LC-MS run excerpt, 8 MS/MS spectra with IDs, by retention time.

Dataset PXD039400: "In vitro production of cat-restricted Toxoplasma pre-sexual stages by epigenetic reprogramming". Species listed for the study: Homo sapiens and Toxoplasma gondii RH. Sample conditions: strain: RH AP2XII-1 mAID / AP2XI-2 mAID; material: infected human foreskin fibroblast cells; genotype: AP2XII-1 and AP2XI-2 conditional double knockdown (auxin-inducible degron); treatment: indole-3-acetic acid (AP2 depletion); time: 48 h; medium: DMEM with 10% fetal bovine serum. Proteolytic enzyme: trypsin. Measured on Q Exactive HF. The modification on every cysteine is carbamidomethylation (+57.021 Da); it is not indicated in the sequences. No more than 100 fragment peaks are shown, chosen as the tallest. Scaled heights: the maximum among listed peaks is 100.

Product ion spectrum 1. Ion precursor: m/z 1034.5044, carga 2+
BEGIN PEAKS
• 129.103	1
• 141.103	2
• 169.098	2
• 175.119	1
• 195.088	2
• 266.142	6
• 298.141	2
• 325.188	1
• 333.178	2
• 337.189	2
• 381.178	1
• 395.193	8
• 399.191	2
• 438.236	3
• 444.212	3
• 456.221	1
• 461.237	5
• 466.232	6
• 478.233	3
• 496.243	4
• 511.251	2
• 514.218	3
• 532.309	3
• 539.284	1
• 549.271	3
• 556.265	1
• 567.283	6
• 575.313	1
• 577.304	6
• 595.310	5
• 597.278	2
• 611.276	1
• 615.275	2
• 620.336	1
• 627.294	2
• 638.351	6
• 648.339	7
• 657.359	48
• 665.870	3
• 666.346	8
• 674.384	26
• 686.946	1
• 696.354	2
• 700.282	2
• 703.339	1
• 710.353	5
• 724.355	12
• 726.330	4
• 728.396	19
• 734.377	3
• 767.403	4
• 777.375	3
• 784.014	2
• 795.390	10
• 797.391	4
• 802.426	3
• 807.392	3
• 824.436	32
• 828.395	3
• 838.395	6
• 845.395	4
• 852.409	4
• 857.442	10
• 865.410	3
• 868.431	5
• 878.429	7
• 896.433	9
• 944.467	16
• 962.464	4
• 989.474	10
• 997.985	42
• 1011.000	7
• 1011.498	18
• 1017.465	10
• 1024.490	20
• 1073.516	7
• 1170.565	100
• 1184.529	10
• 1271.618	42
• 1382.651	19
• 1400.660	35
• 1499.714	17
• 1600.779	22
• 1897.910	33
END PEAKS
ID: APPAETVETPESEAPVQGEK via the M+2 peak - highly likely
Theoretical neutral mass: 2064.9851 Da; Observed mass: 2066.994 Da (M+2 peak); Residues whose order the peaks leave open: P3-A4, P15-V16, G18-K20
Fragment annotation:
129.10,y1-18
141.10,a2
169.10,b2
298.14,PAE internal
325.19,PVQ internal
333.18,y3
337.19,b4
395.19,PPAE internal
399.19,PAET internal
438.24,a5
444.21,y4-17
461.24,y4
466.23,b5
496.24,PPAET internal
511.25,PVQGE internal
514.22,PESEA internal
539.28,a6
549.27,b6-18
567.28,b6
595.31,PPAETV internal
638.35,a7
648.34,b7-18
657.36,y6
666.35,b7
728.40,y7
777.38,b8-18
795.39,b8
857.44,y8
865.41,y16(2+)
878.43,b9-18
896.43,b9
944.47,y9
989.47,y19-17(2+)
997.99,y19(2+)
1024.49,precursor-18(2+)
1073.52,y10
1170.57,y11
1271.62,y12
1382.65,y13-18
1400.66,y13
1499.71,y14
1600.78,y15
1897.91,y18

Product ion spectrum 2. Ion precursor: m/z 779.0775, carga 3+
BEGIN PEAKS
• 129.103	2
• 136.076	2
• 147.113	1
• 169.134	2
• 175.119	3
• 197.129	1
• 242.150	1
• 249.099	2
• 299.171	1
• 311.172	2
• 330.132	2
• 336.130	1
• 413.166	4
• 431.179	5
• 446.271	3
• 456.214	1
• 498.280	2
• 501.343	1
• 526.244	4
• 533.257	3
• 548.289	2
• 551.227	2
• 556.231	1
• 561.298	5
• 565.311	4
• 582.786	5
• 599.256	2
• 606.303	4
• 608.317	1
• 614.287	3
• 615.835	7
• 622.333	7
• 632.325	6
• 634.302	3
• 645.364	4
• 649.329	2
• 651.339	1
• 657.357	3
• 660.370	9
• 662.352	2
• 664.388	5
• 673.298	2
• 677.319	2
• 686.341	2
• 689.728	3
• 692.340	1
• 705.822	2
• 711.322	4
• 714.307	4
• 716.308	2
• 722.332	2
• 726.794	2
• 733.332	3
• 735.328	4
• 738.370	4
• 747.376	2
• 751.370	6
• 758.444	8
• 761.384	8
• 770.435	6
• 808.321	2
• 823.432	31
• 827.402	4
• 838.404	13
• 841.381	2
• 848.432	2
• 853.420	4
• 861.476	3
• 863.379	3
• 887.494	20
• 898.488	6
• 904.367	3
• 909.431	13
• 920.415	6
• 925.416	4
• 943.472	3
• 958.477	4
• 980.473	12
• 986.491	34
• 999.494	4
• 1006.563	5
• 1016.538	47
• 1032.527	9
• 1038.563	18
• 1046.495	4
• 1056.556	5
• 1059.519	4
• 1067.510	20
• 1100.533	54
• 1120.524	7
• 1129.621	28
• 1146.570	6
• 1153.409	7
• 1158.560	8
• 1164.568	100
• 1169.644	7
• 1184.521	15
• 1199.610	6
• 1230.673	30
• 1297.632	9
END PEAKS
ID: KAVSSPSLQASLPSAASEGAGVYR via the M+2 peak - almost certain
Theoretical neutral mass: 2332.2023 Da; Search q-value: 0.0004; Observed mass: 2334.211 Da (M+2 peak); Residues whose order the peaks leave open: K1-S7, A10-S11, A20-Y23
Fragment annotation:
136.08,immonium Y
175.12,y1
548.29,y5-17
565.31,y5
582.79,y12(2+)
622.33,y6
657.36,b7
751.37,y7
770.44,b8
838.40,y8
898.49,b9
909.43,y9
980.47,y10
1038.56,b11-18
1056.56,b11
1067.51,y11
1146.57,y12-18
1164.57,y12
1169.64,b12

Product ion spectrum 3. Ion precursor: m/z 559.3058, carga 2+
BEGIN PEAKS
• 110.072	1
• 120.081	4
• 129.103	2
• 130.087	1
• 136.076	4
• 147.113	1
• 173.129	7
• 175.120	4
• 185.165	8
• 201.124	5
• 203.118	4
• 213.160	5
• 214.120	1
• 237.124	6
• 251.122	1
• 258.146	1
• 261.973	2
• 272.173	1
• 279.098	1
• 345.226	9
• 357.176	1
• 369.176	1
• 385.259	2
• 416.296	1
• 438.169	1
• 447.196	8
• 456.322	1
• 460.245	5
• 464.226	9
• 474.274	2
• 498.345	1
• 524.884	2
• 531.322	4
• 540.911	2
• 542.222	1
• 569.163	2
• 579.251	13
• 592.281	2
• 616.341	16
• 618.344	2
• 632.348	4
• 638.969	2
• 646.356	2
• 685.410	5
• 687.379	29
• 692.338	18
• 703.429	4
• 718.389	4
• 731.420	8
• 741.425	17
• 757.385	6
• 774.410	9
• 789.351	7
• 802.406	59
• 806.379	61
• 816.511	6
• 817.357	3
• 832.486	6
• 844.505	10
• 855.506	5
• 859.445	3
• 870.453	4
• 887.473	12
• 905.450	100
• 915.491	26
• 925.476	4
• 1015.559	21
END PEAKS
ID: VIVNIDW[Dioxidation]AR - highly likely
Theoretical neutral mass: 1116.5928 Da; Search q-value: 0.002; Observed mass: 1116.597 Da; Residues whose order the peaks leave open: V1-I2, W7-A8
Fragment annotation:
175.12,y1
185.17,a2
213.16,b2
214.12,VN internal
447.20,y3-17
464.23,y3
579.25,y4
692.34,y5
789.35,y6-17
806.38,y6
905.45,y7
925.48,b8-18

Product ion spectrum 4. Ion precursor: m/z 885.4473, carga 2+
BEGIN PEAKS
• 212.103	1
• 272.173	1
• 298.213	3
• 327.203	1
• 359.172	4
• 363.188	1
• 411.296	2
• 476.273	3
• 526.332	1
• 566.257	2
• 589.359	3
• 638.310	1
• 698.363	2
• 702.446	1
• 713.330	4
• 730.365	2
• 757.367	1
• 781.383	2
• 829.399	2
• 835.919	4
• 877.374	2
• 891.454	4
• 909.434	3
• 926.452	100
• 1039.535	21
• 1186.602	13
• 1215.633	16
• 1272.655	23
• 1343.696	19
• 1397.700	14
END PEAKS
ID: LGSNPNFIPMGGASGPPR via the M+1 peak - highly likely
Theoretical neutral mass: 1767.8726 Da; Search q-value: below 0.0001; Observed mass: 1768.880 Da (M+1 peak); Residues whose order the peaks leave open: L1-N4, P5-N6, G11-P16, P17-R18
Fragment annotation:
212.10,NP internal
272.17,y2
359.17,PNF internal
566.26,b6-17
698.36,y8
713.33,b7-17
829.40,y9
909.43,y10-17
926.45,y10
1039.54,y11
1186.60,y12
1397.70,y14

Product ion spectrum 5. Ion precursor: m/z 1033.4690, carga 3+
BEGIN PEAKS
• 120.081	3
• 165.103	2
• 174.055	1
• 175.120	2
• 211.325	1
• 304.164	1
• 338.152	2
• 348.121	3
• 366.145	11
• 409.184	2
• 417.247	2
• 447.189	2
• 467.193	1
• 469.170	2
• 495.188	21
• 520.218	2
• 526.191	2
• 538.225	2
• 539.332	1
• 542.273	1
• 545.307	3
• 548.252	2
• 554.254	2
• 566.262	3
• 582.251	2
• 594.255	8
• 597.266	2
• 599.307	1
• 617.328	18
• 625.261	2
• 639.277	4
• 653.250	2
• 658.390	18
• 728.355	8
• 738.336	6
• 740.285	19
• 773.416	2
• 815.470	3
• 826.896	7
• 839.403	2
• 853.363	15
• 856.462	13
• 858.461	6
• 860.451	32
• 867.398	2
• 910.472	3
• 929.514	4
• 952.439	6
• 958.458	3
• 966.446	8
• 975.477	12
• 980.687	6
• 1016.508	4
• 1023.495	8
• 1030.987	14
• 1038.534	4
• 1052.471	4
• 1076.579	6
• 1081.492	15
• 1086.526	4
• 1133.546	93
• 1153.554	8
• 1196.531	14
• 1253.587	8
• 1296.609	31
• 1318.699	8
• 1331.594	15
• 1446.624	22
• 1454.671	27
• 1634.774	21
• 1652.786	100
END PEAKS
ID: FW[Dioxidation]EVISDEHGVDPTGTYTGDSDLQLER - highly likely
Theoretical neutral mass: 3097.3789 Da; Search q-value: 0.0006; Observed mass: 3097.385 Da; Residues whose order the peaks leave open: F1-W2, S6-E8, H9-V11, P13-T14, G15-T16, T18-G19
Fragment annotation:
120.08,immonium F
175.12,y1
304.16,y2
338.15,a2
348.12,W[Dioxidation]E internal
366.15,b2
409.18,HGVD internal
417.25,y3
447.19,W[Dioxidation]EV internal
467.19,a3
469.17,SDEH internal
495.19,b3
545.31,y4
566.26,a4
594.26,b4
658.39,y5
773.42,y6
826.90,y15(2+)
860.45,y7
958.46,y8-17
975.48,y8
1030.99,y19(2+)
1133.55,y10
1196.53,y22(2+)
1296.61,y11
1331.59,b11
1446.62,b12
1454.67,y13
1634.77,y15-18
1652.79,y15

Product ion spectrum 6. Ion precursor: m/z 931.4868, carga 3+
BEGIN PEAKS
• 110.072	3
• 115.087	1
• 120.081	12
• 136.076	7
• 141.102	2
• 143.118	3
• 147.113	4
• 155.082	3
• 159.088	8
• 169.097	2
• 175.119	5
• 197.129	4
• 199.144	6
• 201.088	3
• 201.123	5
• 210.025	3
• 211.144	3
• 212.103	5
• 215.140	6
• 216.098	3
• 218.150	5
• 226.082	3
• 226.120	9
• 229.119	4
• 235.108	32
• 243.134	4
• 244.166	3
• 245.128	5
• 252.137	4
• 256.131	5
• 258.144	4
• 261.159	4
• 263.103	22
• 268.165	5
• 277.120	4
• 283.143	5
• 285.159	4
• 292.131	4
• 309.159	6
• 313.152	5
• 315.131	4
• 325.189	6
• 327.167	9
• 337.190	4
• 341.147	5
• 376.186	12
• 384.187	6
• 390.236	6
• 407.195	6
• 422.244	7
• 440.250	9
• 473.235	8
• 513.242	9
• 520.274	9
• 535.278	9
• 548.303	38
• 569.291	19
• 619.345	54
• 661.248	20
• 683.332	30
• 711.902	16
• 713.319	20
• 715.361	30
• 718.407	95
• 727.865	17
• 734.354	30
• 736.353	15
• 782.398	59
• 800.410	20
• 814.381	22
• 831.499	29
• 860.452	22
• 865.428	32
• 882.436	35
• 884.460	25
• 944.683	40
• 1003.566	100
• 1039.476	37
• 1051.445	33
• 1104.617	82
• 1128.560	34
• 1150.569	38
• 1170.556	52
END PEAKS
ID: DFLPGATLENVTTADAATATLVASATAAK via the M+1 peak - highly likely / DFLPGATLEN[Deamidated]VTTADAATATLVASATAAK - less likely
Theoretical neutral mass: 2790.4287 Da; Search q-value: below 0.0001; Observed mass: 2791.439 Da (M+1 peak); Residues whose order the peaks leave open: D1-F2, G5-A17, A19-T20, S24-A25, T26-A27
Fragment annotation (best match):
120.08,immonium F
147.11,y1
201.12,y2-17
218.15,y2
226.12,PGA internal
235.11,a2
258.14,VAS internal
263.10,b2
268.17,LPG internal
327.17,PGAT internal
376.19,b3
390.24,y4
440.25,PGATL internal
473.24,b4
548.30,y6
569.29,PGATLE internal
619.35,y7
718.41,y8
831.50,y9
1003.57,y11
1104.62,y12

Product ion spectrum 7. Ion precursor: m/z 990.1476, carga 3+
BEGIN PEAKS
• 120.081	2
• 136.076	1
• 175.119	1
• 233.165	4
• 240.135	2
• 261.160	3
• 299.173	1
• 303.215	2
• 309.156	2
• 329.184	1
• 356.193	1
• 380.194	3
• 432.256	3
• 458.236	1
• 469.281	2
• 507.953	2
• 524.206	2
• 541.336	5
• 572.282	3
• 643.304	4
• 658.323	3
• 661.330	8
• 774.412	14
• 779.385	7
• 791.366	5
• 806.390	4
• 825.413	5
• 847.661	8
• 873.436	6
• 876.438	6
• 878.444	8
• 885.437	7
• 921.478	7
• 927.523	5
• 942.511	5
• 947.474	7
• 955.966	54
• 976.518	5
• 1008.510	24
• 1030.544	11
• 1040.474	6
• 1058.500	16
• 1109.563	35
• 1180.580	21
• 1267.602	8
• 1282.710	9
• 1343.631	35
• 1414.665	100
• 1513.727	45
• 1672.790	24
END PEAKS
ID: FLGQGSAYYAPAASAVAM[Dioxidation]ATSFLNDEKR - highly likely
Theoretical neutral mass: 2967.4073 Da; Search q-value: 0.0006; Observed mass: 2967.421 Da; Residues whose order the peaks leave open: F1-L2, G3-A7, Y8-A10, P11-A15, L23-D25
Fragment annotation:
120.08,immonium F
136.08,immonium Y
175.12,y1
233.17,a2
240.14,APA internal
261.16,b2
299.17,LGQ internal
303.22,y2
329.18,ASAV internal
356.19,LGQG internal
432.26,y3
572.28,b6-18
661.33,b7
774.41,y6
806.39,b8-18
921.48,y7
955.97,y18(2+)
1008.51,y8
1040.47,b10-18
1058.50,b10
1109.56,y9
1180.58,y10
1343.63,y11
1414.67,y12
1513.73,y13

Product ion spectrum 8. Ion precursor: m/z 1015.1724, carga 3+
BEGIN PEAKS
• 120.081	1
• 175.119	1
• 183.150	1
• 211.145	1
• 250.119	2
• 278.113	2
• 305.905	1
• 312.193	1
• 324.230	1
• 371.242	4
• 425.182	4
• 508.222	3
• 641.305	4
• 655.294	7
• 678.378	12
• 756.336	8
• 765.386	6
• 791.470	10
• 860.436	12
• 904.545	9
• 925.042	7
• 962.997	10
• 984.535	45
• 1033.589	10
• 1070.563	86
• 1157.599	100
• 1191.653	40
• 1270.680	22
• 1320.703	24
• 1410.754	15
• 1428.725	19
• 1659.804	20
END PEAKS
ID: GHIGPVGFM[Oxidation]SFYDGIQEGTELLTTSTLR via the M+1 peak - highly likely
Theoretical neutral mass: 3041.4804 Da; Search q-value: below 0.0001; Observed mass: 3042.495 Da (M+1 peak); Residues whose order the peaks leave open: G1-Q16, G18-T19, T23-L27
Fragment annotation:
120.08,immonium F
175.12,y1
371.24,y3-18
678.38,y6
791.47,y7
904.55,y8
1033.59,y9
1191.65,y11
1320.70,y12